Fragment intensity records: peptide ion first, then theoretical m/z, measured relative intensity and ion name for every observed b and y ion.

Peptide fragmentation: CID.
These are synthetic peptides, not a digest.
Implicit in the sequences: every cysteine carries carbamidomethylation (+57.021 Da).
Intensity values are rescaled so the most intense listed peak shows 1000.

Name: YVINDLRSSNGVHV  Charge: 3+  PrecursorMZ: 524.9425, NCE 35
(206.1212, 1) y4 2+
(255.1452, 19) y2
(263.1390, 192) b2
(263.1426, 192) y5 2+
(306.6586, 6) y6 2+
(350.1747, 3) y7 2+
(354.2136, 7) y3
(376.2231, 23) b3
(411.2350, 27) y4
(428.2252, 32) y8 2+
(437.7427, 53) b7 2+
(481.2587, 54) b8 2+
(484.7672, 308) y9 2+
(490.2660, 28) b4
(524.7747, 1) b9 2+
(525.2780, 1) y5
(542.2807, 37) y10 2+
(581.7962, 6) b10 2+
(599.3022, 126) y11 2+
(605.2930, 79) b5
(610.3069, 7) b11 2+
(612.3100, 19) y6
(655.8442, 1000) y12 2+
(659.8411, 12) b12 2+
(699.3420, 23) y7
(705.3784, 97) y13 2+
(718.3770, 6) b6
(728.3706, 48) b13 2+
(855.4431, 1) y8
(874.4781, 2) b7
(961.5101, 2) b8
(968.5272, 2) y9
(1048.5422, 1) b9
(1219.6066, 1) b11

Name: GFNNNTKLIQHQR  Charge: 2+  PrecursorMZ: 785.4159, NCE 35
(303.1775, 107) y2
(319.1401, 24) b3
(388.6879, 119) b7 2+
(397.7352, 49) y6 2+
(433.1830, 26) b4
(440.2365, 306) y3
(445.2299, 33) b8 2+
(512.3065, 149) y8 2+
(547.2260, 95) b5
(568.2950, 373) y4
(569.3280, 72) y9 2+
(626.3495, 40) y10 2+
(634.3307, 20) b11 2+
(648.2736, 67) b6
(681.3791, 191) y5
(683.3709, 134) y11 2+
(698.3600, 64) b12 2+
(776.3686, 1000) b7
(794.4631, 179) y6
(889.4526, 138) b8
(922.5581, 124) y7
(1002.5367, 145) b9
(1023.6058, 64) y8
(1130.5953, 62) b10
(1137.6487, 42) y9
(1251.6917, 35) y10
(1267.6542, 81) b11
(1365.7346, 14) y11
(1395.7128, 23) b12

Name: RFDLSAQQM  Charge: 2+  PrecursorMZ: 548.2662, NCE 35
(278.1169, 300) y2
(304.1768, 8) b2
(310.1635, 7) b5 2+
(345.6821, 155) b6 2+
(406.1755, 148) y3
(409.7114, 374) b7 2+
(419.2037, 108) b3
(473.7407, 1000) b8 2+
(477.2126, 86) y4
(532.2878, 286) b4
(564.2446, 140) y5
(619.3198, 272) b5
(677.3287, 30) y6
(690.3569, 491) b6
(792.3557, 8) y7
(818.4155, 841) b7
(946.4741, 377) b8

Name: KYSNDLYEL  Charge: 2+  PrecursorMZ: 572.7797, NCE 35
(247.1239, 4) b4 2+
(261.1445, 231) y2
(292.1656, 32) b2
(361.1794, 7) b6 2+
(379.1976, 38) b3
(424.2078, 251) y3
(442.7111, 176) b7 2+
(493.2405, 174) b4
(507.2324, 753) b8 2+
(537.2919, 73) y4
(608.2675, 68) b5
(652.3188, 24) y5
(721.3515, 442) b6
(766.3618, 21) y6
(853.3938, 26) y7
(884.4149, 895) b7
(1013.4575, 1000) b8
(1016.4571, 10) y8

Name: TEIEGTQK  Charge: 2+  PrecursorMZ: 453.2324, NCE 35
(147.1128, 26) y1
(217.1239, 25) y4 2+
(231.0975, 544) b2
(275.1714, 24) y2
(281.6452, 8) y5 2+
(338.1872, 88) y6 2+
(344.1816, 120) b3
(376.2191, 96) y3
(433.2405, 257) y4
(473.2242, 61) b4
(530.2457, 22) b5
(562.2831, 305) y5
(631.2933, 67) b6
(675.3672, 1000) y6
(759.3519, 35) b7
(804.4098, 17) y7

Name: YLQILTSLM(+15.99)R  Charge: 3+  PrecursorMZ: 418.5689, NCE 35
(161.5808, 3) y2 2+
(175.1190, 262) y1
(218.1228, 45) y3 2+
(277.1547, 315) b2
(312.1627, 39) y5 2+
(322.1544, 38) y2
(405.2133, 77) b3
(425.2468, 42) y7 2+
(435.2384, 19) y3
(489.2761, 1000) y8 2+
(518.2973, 39) b4
(522.2704, 34) y4
(623.3181, 40) y5
(631.3813, 27) b5
(732.4291, 3) b6
(736.4022, 28) y6
(819.4611, 2) b7
(849.4863, 11) y7
(977.5448, 2) y8

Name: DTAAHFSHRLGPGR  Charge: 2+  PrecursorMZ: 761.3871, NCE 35
(217.0819, 1) b2
(232.1404, 1) y2
(288.1190, 3) b3
(329.1932, 6) y3
(359.1561, 5) b4
(386.2146, 21) y4
(396.7330, 1) y7 2+
(434.1908, 1) b8 2+
(440.2490, 2) y8 2+
(496.2150, 25) b5
(499.2987, 43) y5
(512.2414, 4) b9 2+
(513.7832, 7) y9 2+
(568.7834, 3) b10 2+
(582.3127, 27) y10 2+
(597.2941, 10) b11 2+
(617.8312, 15) y11 2+
(643.2834, 25) b6
(645.8206, 9) b12 2+
(653.3498, 24) y12 2+
(655.3998, 32) y6
(674.3312, 98) b13 2+
(703.8737, 1000) y13 2+
(730.3155, 97) b7
(792.4587, 10) y7
(867.3744, 8) b8
(879.4908, 12) y8
(1023.4755, 24) b9
(1026.5592, 12) y9
(1136.5596, 14) b10
(1163.6180, 3) y10
(1193.5811, 12) b11
(1234.6552, 2) y11
(1290.6338, 1) b12
(1305.6923, 1) y12
(1347.6553, 24) b13
(1406.7400, 1) y13

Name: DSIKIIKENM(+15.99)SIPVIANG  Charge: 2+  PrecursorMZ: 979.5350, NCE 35
(316.1503, 7) b3
(374.2034, 34) y4
(444.2453, 32) b4
(473.2718, 7) y5
(521.3006, 14) b9 2+
(557.3293, 74) b5
(570.3246, 555) y6
(638.3343, 16) b11 2+
(670.4134, 181) b6
(683.4086, 62) y7
(694.8763, 43) b12 2+
(701.3740, 32) y13 2+
(743.4027, 39) b13 2+
(770.4407, 69) y8
(792.9369, 162) b14 2+
(798.5084, 57) b7
(821.9634, 166) y15 2+
(849.4789, 189) b15 2+
(878.5055, 44) y16 2+
(884.9975, 181) b16 2+
(917.4761, 39) y9
(922.0215, 709) y17 2+
(927.5510, 83) b8
(942.0190, 740) b17 2+
(1031.5190, 26) y10
(1041.5939, 30) b9
(1160.5616, 26) y11
(1188.6293, 109) b10
(1275.6613, 34) b11
(1288.6566, 159) y12
(1388.7454, 1000) b12
(1401.7406, 65) y13
(1485.7981, 14) b13
(1514.8247, 34) y14
(1584.8666, 92) b14
(1642.9197, 10) y15
(1697.9506, 5) b15
(1756.0037, 4) y16
(1768.9878, 2) b16

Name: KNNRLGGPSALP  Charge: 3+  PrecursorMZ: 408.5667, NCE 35
(116.0706, 10) y1
(122.0762, 1) b2 2+
(179.0977, 1) b3 2+
(229.1547, 4) y2
(243.1452, 2) b2
(257.1483, 1) b4 2+
(300.1918, 1) y3
(313.6903, 1) b5 2+
(342.2010, 6) b6 2+
(357.1881, 3) b3
(370.7117, 18) b7 2+
(387.2238, 8) y4
(419.2381, 1) b8 2+
(434.2560, 1) y9 2+
(462.7541, 3) b9 2+
(484.2766, 2) y5
(498.2727, 72) b10 2+
(513.2892, 2) b4
(541.2980, 8) y6
(548.2989, 14) y11 2+
(554.8147, 1000) b11 2+
(598.3195, 1) y7
(626.3733, 1) b5
(683.3947, 1) b6
(711.4036, 12) y8
(740.4162, 1) b7
(867.5047, 1) y9
(981.5476, 1) y10
(995.5381, 1) b10